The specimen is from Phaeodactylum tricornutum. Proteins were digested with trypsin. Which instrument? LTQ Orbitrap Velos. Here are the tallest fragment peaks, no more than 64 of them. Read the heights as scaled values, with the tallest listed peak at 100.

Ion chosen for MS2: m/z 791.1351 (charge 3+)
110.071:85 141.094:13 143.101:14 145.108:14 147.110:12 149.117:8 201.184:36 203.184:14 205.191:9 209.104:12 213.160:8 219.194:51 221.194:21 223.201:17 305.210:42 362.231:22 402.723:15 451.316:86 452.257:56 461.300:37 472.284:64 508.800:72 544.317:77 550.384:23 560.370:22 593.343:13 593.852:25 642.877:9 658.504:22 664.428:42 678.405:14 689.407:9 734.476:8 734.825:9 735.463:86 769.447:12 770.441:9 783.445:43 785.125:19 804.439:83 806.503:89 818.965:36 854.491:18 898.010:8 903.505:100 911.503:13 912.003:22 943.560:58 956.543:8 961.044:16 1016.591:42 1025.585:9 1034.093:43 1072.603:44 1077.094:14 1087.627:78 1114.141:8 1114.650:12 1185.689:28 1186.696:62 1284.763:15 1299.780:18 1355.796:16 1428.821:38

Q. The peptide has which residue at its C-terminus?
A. Lysine, symbol K.

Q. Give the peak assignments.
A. y1 451.316; y2 550.384; y3 664.428; y4 735.463; y5 806.503; y6 943.560; y6^2+ 472.284; y7 1072.603; y8 1185.689; y8^2+ 593.343; y9 1284.763; y9^2+ 642.877; y10 1355.796; y10^2+ 678.405; b1 362.231; b2 461.300; b3 560.370; b4 689.407; b5 804.439; b6 903.505; b7 1016.591; b8 1087.627; b9 1186.696; b10 1299.780; b11 1428.821; b12^2+ 783.445; b13^2+ 818.965; b14^2+ 854.491; b15^2+ 911.503; b16^2+ 961.044; precursor-H2O^3+ 785.125; int. HA 209.104; int. VI 213.160; imm(H) 110.071; intact tag 305.210; b15^2+ 13C 912.003

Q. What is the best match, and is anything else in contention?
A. (itraq8)-GVVEDVIAVLEHAANVK(itraq8) (0.99)